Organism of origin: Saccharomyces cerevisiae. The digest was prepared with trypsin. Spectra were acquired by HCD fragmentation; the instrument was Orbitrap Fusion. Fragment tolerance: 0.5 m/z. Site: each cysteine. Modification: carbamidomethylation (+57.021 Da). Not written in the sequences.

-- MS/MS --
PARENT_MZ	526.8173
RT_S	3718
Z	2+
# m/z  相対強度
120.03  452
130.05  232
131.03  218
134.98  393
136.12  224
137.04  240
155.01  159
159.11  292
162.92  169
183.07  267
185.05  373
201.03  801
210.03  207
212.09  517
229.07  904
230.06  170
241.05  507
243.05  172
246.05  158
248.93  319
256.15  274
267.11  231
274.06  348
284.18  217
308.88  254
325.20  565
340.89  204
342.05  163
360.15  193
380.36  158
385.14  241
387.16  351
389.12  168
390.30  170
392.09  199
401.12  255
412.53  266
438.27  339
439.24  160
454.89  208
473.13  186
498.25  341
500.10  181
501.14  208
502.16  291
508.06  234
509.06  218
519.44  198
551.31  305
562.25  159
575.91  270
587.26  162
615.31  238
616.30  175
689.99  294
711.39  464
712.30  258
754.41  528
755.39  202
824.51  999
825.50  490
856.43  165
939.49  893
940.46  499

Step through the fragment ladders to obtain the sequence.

Converting the precursor at m/z 526.8173 (2+) to neutral mass gives 1051.620 Da.

Starting from water plus a proton (19.018), the y series reads from the C-terminus:
y? 155.01: +135.99 = residues left unassigned
y? 212.09: +57.08 = G
y? 325.20: +113.11 = L/I
y? 438.27: +113.07 = L/I
y? 551.31: +113.04 = L/I
y? 711.39: +160.08 = C(+57.02)
y? 824.51: +113.12 = L/I
y? 939.49: +114.98 = D
Going from the last y ion to the whole peptide (MH+): 113.14 = L/I

The b-ion series, read from the N-terminus, with a start of 1.007 (one proton):
b2 229.07: +228.06 = a gap, perhaps D + L/I, or E + V, or M + P, or N + N
b4 502.16: +273.09 = a gap, perhaps C(+57.02) + L/I, or S + W
b5 615.31: +113.15 = L/I

What the steps support is LDLCLLLG<135.99>; they leave the rest open. Each L may be isoleucine.

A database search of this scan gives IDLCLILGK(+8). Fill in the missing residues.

135.99 = K(+8) (calculated 136.109)
Peptide mass: 1051.619 Da (calculated).

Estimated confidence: near certain
Peak labels:
  824.51 y7+
  229.07 b2+
  939.49 y8+
  201.03 a2+
  325.20 y3+
  212.09 y2+
  940.46 y8+ 13C
  825.50 y7+ 13C
  711.39 y6+
  438.27 y4+
  551.31 y5+
  502.16 b4+
  712.30 y6+ 13C
  137.04 y1-H2O+
  615.31 b5+
  587.26 a5+
  155.01 y1+